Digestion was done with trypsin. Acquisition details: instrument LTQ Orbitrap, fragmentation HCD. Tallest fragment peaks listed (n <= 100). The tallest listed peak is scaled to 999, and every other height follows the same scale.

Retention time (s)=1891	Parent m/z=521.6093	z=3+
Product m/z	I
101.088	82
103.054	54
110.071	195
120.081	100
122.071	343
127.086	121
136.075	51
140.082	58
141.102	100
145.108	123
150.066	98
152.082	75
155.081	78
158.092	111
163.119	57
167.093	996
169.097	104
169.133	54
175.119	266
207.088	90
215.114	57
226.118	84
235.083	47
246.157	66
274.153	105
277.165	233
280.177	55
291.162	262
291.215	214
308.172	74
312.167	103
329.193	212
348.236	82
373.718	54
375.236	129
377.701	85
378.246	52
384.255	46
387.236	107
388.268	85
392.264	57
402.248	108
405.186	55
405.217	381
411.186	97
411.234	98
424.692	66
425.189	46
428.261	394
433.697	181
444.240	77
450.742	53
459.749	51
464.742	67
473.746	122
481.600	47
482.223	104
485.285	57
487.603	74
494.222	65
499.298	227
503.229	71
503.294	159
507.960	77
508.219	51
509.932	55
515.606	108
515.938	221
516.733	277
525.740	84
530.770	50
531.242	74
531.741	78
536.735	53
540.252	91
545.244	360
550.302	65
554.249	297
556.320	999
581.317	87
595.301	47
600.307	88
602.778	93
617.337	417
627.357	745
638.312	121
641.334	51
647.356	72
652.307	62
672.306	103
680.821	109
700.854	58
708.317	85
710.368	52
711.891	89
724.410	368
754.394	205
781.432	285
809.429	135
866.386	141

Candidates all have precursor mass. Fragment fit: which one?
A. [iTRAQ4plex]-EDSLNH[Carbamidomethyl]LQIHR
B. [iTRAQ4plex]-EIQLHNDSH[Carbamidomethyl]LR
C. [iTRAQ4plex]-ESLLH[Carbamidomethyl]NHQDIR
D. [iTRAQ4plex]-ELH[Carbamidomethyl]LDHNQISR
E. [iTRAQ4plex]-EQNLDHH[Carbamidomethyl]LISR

The peptide is [iTRAQ4plex]-ELH[Carbamidomethyl]LDHNQISR (D). Matched b and y ion counts: 3 for A, 4 for B, 4 for C, 14 for D and 4 for E.

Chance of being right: 90%
Peak annotations: imm(H) 110.071, tag ion 145.108, y1-NH3 158.092, y1 175.119, a1 246.157, b1 274.153, b3²⁺ 291.162, y3 375.236, y6²⁺ 377.701, b2 387.236, b5²⁺ 405.217, b6-H2O²⁺ 464.742, b6²⁺ 473.746, y4-H2O 485.285, y4 503.294, p-H2O³⁺ 515.606, p-NH3³⁺ 515.938, b7²⁺ 530.770, b3 581.317, y5-NH3 600.307, y5 617.337, y6 754.394, a5 781.432, b5 809.429